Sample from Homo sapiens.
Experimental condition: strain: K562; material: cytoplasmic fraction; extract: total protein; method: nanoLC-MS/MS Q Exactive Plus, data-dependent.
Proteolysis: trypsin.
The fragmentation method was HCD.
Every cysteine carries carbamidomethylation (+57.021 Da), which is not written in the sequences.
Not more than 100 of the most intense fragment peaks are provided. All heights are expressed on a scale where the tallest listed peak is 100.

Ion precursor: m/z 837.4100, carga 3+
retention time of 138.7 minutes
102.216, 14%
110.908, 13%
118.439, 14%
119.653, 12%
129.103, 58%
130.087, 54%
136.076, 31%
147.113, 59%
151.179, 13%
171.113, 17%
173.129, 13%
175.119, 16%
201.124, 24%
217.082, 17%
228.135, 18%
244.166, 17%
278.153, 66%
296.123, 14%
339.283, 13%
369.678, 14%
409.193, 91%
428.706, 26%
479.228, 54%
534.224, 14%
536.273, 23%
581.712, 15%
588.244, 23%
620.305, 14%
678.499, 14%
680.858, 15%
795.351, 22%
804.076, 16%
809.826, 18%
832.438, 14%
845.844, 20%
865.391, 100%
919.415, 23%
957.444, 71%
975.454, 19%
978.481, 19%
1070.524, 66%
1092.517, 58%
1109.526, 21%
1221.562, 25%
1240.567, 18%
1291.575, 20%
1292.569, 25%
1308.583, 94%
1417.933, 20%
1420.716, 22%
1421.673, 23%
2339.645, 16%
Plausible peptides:
1. VANCSLGTATIISENLNNEVMMK as its M+1 isotope | 90%
Mods: only the fixed ones
Elemental formula: C103H177N29O37S3
Intensity explained: 62%
Protein match: Rab11 family-interacting protein 1 (RAB11FIP1, Q6WKZ4)
Organism: Homo sapiens
Neutral mass: 2509.208 Da (M+1 peak)
Order not shown by the fragments: V1-A2, N3-T10, N17-V20
Matched peaks: 129.10 [y1-H2O], 130.09 [y1-NH3], 147.11 [y1], 171.11 [b2], 173.13 [int. SL-CO], 201.12 [int. SL], 217.08 [int. SE], 228.14 [int. NL], 278.15 [y2], 409.19 [y3], 865.39 [y7], 957.44 [b10-H2O], 975.45 [b10], 978.48 [y8], 1070.52 [b11-H2O], 1092.52 [y9], 1221.56 [y10], 1291.58 [y11-NH3], 1292.57 [y11-NH3 M+1], 1308.58 [y11], 1421.67 [y12]